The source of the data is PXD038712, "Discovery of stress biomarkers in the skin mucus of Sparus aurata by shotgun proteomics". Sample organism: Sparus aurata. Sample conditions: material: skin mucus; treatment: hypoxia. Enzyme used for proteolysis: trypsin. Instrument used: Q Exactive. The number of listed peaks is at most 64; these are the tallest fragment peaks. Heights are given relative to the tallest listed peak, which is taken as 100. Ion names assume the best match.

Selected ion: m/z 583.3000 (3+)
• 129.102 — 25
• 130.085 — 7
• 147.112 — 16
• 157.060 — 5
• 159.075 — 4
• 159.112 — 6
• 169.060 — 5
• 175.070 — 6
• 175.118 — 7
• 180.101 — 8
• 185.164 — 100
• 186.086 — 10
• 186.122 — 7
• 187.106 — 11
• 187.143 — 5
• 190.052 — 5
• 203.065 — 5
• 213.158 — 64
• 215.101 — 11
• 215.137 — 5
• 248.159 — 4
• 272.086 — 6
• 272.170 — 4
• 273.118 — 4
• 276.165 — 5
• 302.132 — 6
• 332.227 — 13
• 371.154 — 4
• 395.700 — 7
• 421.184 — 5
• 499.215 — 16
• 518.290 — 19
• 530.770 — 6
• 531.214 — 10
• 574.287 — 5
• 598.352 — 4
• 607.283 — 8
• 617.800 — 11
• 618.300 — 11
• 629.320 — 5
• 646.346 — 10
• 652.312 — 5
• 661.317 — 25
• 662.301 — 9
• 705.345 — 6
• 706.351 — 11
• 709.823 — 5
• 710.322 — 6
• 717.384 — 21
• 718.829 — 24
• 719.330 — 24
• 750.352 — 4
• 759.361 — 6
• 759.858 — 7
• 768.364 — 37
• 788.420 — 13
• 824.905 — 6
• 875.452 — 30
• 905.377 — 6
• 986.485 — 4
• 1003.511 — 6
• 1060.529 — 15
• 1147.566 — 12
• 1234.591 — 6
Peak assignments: y1 (147.112); y3 (332.227); y5 (518.290); y6 (646.346); y7 (717.384); y8 (788.420); y9 (875.452); y10 (1003.511); y11 (1060.529); y11²⁺ (530.770); y12 (1147.566); y12²⁺ (574.287); y13 (1234.591); y13²⁺ (617.800); y14²⁺ (661.317); y15²⁺ (718.829); y16²⁺ (768.364); y17²⁺ (824.905); b2 (213.158); y1-H2O (129.102); y1-NH3 (130.085); y6-NH3 (629.320); y10-NH3 (986.485); y14-H2O²⁺ (652.312); y15-H2O²⁺ (709.823); y15-NH3²⁺ (710.322); y16-H2O²⁺ (759.361); y16-NH3²⁺ (759.858); a2 (185.164); SS-H2O internal (157.060); SA internal (159.075); SS internal (175.070); GQ internal (186.086); GK internal (186.122); VD-CO internal (187.106); DS internal (203.065); VD internal (215.101); SGQ internal (273.118); VDS internal (302.132); y13²⁺ iso1 (618.300); y15²⁺ iso1 (719.330)
What it could be:
1. VLVDSSSGQSAAQGEGKK - confident
Theoretical neutral mass: 1746.8748 Da; Mass error: +1.9 ppm; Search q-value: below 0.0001; From protein: Cleavage and polyadenylation specificity factor subunit 1 (CPSF1, A0A671UN50); Stretches of unproven order: G14-E15, G16-K17